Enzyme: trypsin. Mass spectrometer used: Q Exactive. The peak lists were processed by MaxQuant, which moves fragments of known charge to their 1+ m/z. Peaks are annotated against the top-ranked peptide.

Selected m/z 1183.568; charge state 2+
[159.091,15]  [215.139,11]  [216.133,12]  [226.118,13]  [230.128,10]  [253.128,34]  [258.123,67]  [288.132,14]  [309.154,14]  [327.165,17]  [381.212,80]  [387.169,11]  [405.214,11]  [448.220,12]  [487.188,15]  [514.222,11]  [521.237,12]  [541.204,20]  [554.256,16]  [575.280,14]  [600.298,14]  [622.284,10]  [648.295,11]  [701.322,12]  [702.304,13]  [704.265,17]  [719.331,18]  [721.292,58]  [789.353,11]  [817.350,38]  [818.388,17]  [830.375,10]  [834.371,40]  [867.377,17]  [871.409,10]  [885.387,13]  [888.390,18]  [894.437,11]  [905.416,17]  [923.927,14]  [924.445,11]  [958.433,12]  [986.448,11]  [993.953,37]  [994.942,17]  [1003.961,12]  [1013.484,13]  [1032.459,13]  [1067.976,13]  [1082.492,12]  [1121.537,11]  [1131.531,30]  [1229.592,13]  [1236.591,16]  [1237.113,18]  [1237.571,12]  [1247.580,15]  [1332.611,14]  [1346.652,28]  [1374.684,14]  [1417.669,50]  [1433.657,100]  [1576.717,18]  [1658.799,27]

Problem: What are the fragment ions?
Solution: 215.139: y2 | 1374.684: y13 | 258.123: b2 | 387.169: b3 | 721.292: b6 | 834.371: b7 | 905.416: b8 | 1332.611: b12 | 1433.657: b13 | 1658.799: b15 | 923.927: b17++ | 818.388: y8-H2O | 1131.531: y11-H2O | 1229.592: y12-NH3 | 541.204: b5-NH3 | 704.265: b6-NH3 | 817.350: b7-NH3 | 888.390: b8-NH3 | 600.298: b11-H2O++ | 871.409: b16-H2O++ | 993.953: b19-H2O++ | 1067.976: b20-NH3++ | 230.128: a2 | 216.133: int. SK | 226.118: int. PQ | 309.154: int. TPQ-H2O | 327.165: int. TPQ | 405.214: int. GTFV | 448.220: int. GNYL | 159.091: imm W

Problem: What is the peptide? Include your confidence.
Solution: AWEGNYLASKPDTPQTSGTFVP (confidence 0.99)

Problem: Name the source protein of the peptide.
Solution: Unconventional myosin-Id (MYO1D, O94832), residues 822 to 843.